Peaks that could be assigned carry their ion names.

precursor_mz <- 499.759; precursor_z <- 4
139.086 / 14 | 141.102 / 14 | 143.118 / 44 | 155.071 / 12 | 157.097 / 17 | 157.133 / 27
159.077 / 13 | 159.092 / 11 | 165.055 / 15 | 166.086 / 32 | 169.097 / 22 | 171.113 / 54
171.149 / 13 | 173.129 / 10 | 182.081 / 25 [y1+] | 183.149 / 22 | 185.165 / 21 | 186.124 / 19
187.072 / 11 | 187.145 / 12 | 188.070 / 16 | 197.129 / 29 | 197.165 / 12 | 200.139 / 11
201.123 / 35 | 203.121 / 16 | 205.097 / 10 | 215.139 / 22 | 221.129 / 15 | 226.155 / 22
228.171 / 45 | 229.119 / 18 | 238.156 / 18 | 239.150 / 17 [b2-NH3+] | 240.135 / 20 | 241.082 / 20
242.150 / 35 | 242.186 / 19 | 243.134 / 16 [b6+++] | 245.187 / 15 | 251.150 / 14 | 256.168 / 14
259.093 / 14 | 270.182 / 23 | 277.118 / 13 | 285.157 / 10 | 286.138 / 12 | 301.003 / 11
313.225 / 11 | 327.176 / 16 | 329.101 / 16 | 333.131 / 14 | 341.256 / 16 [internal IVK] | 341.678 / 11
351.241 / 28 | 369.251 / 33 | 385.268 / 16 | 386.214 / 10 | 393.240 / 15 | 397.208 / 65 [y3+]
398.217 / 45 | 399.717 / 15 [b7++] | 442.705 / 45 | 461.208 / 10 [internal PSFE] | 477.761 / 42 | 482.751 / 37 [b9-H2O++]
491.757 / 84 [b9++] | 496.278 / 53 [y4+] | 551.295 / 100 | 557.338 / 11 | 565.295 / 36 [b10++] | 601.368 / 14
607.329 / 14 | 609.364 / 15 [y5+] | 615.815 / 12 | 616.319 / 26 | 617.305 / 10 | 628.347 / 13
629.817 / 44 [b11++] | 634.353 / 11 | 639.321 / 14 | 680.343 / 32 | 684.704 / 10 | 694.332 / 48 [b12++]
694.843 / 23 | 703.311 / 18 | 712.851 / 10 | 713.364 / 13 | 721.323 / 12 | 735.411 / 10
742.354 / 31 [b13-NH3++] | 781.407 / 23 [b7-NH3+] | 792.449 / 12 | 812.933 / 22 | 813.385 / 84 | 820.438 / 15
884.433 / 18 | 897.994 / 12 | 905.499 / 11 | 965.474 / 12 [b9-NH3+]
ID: VREGREAPSFEEIVKSY (high, 99%)
PTMs: none | Chemical formula: C88H138N24O29 | Share of listed intensity explained: 24% | Cleavages seen: 9 of 16 | From protein: Putative dihem cytochrome c (NITMOv2_3642, A0A0K2GGR8) | Residues: 281-297 | Organism: Nitrospira moscoviensis | Neutral mass: 1995.007 Da

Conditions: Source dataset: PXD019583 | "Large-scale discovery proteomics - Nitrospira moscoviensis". The biological material was derived from Nitrospira moscoviensis. The proteins were cleaved with chymotrypsin. The instrument in this experiment was Q Exactive.